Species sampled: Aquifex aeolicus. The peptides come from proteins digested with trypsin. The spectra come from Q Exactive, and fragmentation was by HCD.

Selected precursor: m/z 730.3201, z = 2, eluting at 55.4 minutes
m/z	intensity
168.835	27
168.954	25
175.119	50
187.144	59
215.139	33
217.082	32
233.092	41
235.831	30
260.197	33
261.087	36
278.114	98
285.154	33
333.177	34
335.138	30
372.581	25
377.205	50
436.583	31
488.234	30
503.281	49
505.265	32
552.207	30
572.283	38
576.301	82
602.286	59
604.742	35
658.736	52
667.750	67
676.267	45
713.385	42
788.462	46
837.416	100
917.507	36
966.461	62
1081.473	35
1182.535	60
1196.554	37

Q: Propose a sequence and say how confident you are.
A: YNTDENFAQTEK
Confidence in the match: very high

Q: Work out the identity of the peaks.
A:
- b2-NH3, 261.087
- b2, 278.114
- y3, 377.205
- y4-NH3, 488.234
- y4, 505.265
- y5, 576.301
- y7, 837.416
- y8, 966.461
- y10, 1182.535

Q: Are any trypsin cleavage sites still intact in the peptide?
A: It has none.